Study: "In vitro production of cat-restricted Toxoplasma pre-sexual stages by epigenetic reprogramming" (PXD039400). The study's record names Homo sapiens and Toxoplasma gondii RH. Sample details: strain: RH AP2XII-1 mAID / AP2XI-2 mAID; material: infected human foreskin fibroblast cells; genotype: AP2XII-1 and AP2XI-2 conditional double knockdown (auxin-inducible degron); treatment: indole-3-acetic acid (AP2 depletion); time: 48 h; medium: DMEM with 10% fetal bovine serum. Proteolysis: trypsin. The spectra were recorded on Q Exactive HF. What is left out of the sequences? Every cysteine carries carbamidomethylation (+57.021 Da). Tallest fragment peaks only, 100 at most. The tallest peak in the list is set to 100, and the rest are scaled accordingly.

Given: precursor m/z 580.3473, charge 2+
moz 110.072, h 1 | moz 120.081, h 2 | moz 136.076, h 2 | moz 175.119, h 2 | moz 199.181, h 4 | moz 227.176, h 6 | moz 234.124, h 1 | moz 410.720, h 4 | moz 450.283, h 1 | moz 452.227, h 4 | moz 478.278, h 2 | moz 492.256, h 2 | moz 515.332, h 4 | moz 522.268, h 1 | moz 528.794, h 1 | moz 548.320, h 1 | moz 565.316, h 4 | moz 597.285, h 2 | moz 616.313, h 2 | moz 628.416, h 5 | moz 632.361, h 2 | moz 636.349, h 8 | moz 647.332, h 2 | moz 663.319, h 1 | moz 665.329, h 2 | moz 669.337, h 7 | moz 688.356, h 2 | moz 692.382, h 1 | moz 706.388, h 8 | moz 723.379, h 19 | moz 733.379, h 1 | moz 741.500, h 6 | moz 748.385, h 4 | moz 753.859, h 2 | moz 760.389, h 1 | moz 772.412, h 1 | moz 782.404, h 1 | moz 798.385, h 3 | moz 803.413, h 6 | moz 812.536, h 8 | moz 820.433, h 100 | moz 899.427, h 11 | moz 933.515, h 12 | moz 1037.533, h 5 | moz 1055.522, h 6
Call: LLIPSALGYGR
Est. probability: 0.99
Mods: none
Monoisotopic mass: 1158.6761 Da
Precursor error: +3.4 ppm
Bonds covered: 7 of 10
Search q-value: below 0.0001
Protein match: peptidylprolyl isomerase (BN1205_033240, B9QGZ2)
Organism: Toxoplasma gondii
Measured neutral mass: 1158.680 Da
Matched peaks: Y immonium 136.076, y1+ 175.119, a2+ 199.181, b2+ 227.176, y8++ 410.720, y4+ 452.227, y5+ 565.316, y6+ 636.349, y7+ 723.379, y8-NH3+ 803.413, y8+ 820.433, y9+ 933.515